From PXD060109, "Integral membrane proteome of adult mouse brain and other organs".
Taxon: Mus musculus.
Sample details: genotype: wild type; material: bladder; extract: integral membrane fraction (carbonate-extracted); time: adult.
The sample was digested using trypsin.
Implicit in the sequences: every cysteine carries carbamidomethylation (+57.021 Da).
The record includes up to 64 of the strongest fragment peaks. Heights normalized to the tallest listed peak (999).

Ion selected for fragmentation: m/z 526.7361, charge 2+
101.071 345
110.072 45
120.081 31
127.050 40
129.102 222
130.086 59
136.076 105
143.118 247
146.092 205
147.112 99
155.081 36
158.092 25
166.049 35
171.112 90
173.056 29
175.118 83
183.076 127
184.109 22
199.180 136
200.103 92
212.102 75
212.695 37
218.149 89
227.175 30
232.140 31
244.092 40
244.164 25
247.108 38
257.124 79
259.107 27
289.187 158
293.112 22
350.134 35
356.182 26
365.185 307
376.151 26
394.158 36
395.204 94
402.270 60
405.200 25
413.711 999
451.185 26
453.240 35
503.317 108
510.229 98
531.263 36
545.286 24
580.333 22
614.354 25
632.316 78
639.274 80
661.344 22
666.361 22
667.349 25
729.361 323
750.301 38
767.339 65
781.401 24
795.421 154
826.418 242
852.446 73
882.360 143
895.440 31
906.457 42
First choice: GLDQEDYGR [high, 99%]
Mods: none
Theoretical neutral mass: 1051.4571 Da
Mass error: +0.6 ppm
Cleavages seen: 7 of 8
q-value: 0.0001
Precursor neutral mass: 1051.458 Da
Order not fixed by the main ion series: G1-L2
Ion assignments: 101.071 immonium Q, 136.076 immonium Y, 143.118 a2, 158.092 y1-NH3, 171.112 b2, 175.118 y1, 232.140 y2, 247.108 y4-NH3++, 395.204 y3, 510.229 y4, 639.274 y5, 750.301 y6-NH3, 767.339 y6, 882.360 y7